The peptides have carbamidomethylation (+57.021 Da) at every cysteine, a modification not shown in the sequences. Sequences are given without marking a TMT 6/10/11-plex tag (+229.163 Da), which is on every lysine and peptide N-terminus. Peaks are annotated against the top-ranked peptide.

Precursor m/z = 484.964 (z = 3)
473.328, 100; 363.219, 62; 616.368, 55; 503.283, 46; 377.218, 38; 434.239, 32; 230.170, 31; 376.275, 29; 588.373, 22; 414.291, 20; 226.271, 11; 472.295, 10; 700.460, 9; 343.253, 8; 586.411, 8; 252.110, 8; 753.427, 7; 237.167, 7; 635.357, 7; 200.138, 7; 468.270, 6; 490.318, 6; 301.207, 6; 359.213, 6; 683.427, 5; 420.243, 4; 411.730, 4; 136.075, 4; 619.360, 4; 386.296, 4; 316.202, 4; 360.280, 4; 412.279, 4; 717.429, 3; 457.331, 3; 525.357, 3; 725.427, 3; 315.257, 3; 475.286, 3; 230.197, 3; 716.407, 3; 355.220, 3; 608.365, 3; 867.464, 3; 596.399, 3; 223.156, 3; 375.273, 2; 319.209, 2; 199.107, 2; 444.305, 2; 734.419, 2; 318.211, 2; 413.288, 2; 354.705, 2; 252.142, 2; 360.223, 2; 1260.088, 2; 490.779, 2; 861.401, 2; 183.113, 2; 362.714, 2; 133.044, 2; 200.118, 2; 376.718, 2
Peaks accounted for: 376.275 y1; 473.328 y2; 237.167 y2++; 586.411 y3; 700.460 y4; 343.253 b1; 503.283 b2; 616.368 b3; 753.427 b4; 377.218 b4++; 867.464 b5; 434.239 b5++; 490.779 b6++; 683.427 y4-NH3; 315.257 a1; 475.286 a2; 588.373 a3; 725.427 a4; 252.110 int HN; 133.044 Imm-C(cam); 230.170 intact tag
Peptide: LCLHNLPK
Match confidence: near certain
Modified residues: only the fixed ones
Chemical formula: C60[13C]8H115N15[15N]2O15S
Matched intensity: 65%
Backbone bonds with an ion: 7 of 7
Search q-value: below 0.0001
Species: Homo sapiens

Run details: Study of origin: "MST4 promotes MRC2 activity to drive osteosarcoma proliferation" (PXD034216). The biological material was derived from Homo sapiens. Sample conditions: strain: SaOS-2; material: osteosarcoma cells; tmt mix: MST4 overexpression and empty vector control, three replicates each. Proteins were cut into peptides with trypsin. The peptide ions were fragmented by HCD; the mass spectrometer was Orbitrap Fusion.